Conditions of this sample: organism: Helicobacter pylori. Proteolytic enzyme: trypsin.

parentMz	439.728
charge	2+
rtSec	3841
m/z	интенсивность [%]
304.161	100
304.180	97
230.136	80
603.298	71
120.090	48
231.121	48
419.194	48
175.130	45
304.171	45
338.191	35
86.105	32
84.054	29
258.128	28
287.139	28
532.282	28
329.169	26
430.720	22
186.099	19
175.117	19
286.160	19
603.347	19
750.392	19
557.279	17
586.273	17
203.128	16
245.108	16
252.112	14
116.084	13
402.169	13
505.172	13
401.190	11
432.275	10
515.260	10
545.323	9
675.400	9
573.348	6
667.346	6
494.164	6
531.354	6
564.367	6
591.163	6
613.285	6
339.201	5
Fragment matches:
ion	m/z
y1 +R	175.117
y2 +E	304.161
y3 +D	419.194
y4 +L	532.282
y5 +A	603.298
y6 +F	750.392
y2-NH3	287.139
y3-NH3	402.169
y5-NH3	586.273
b2-H2O	258.128
b3-H2O	329.169
b5-H2O	557.279
prec-H2O++	430.720
Proposed sequence: QFALDER (0.99)
PTMs: none
Chemical formula: C38H59N11O13
Monoisotopic mass: 877.4294 Da
Intensity explained: 39%
Backbone bonds with an ion: 6 of 6
Precursor neutral mass: 877.441 Da